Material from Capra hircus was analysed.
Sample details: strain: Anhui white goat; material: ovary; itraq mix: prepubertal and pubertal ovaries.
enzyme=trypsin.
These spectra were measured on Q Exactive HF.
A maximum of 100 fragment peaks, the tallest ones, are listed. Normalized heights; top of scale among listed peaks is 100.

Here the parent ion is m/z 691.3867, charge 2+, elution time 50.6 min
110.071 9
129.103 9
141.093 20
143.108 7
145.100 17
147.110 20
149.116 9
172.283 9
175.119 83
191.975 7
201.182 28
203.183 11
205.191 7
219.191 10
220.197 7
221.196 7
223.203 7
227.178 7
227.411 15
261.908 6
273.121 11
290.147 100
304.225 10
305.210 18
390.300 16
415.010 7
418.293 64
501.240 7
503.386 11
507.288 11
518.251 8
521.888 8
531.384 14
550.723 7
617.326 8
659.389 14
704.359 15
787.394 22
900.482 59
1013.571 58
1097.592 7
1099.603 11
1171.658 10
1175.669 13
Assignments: 175.119: y1+, 290.147: y2+, 518.251: y4+, 617.326: y5+, 704.359: y6+, 418.293: b1+, 531.384: b2+, 273.121: y2-NH3+, 787.394: y7-CH4SO+, 900.482: y8-CH4SO+, 390.300: a1+, 503.386: a2+, 659.389: parent-CH4SO++, 305.210: intact tag
Candidate: [+304.2054]-IIM[+15.9949]SVLDDR
How sure: 0.99
Molecular formula: C52[13C]7H104N15[15N]O19S
Theoretical neutral mass: 1380.7590 Da
Intensity explained: 55%
Bond coverage: 7 of 8
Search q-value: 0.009
Precursor neutral mass: 1380.759 Da